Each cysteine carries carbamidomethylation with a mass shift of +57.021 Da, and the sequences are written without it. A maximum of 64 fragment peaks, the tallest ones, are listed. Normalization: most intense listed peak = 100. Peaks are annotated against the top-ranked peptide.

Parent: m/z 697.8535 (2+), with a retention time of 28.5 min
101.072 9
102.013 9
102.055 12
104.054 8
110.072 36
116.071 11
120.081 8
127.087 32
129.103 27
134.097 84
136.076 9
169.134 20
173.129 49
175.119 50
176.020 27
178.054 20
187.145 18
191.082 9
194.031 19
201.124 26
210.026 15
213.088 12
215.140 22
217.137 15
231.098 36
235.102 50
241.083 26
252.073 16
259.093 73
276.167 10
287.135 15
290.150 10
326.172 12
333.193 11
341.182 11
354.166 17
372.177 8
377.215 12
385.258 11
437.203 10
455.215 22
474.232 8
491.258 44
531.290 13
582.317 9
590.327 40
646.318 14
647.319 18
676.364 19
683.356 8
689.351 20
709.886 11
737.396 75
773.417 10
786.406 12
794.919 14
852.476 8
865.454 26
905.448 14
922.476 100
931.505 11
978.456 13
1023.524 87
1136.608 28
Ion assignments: y1 175.119 | y2 276.167 | y3 377.215 | y4 491.258 | y5 590.327 | y6 737.396 | y7 865.454 | y8 922.476 | y9 1023.524 | y10 1136.608 | b2 259.093 | b3 372.177 | y4-NH3 474.232 | y8-NH3 905.448 | b2-H2O 241.083 | b3-H2O 354.166 | b4-H2O 455.215 | a1 102.055 | a2 231.098 | int LT-CO 187.145 | int LT 215.140 | int TGQ 287.135 | imm. Q 101.072 | imm. F 120.081
Leading candidate: EELTGQFVNTTR
Posterior probability: 99%
Precursor mass error: +6.2 ppm | Matched intensity: 51% | Observed mass: 1393.692 Da

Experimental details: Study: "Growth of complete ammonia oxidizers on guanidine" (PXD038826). Source species: Candidatus Nitrospira inopinata. The digesting enzyme was trypsin. Run on Q Exactive HF, fragmented with HCD.